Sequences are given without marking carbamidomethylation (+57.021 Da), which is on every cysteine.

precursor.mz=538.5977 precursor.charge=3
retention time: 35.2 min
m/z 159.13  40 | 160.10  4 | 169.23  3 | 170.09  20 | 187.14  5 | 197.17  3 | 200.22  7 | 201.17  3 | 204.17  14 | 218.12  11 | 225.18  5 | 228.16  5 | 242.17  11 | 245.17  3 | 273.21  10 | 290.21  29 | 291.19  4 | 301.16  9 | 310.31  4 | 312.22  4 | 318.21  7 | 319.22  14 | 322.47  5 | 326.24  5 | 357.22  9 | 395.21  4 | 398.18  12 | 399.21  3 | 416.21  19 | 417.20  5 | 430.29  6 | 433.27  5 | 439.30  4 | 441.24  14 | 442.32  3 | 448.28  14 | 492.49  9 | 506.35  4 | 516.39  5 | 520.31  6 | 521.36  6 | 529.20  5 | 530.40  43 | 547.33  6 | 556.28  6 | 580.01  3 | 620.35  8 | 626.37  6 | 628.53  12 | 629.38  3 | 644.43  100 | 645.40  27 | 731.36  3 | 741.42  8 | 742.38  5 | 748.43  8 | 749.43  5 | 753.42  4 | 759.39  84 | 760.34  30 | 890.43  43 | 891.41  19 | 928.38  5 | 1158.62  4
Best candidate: NIMPPEAIQNAMER
Confidence: 90%
Modifications: none | Formula: C67H112N20O22S2 | Bonds covered: 8 of 13 | Order taken from the database: N1-I2, P5-A7, M12-R14
Annotation: a2 (200.22), y3(2+) (218.12), b2 (228.16), b4-17 (439.30), y4 (506.35), y10(2+) (580.01), y5 (620.35), y11(2+) (628.53), y6-17 (731.36), y6 (748.43), y6+i (749.43), b7 (753.42), y10 (1158.62)

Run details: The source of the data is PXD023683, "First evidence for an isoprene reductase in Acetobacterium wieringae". The enzyme used for digestion was trypsin. MS2 spectra: HCD, acquired on Orbitrap Fusion Lumos. Fragments were measured at unit resolution, so match them within 0.5 m/z.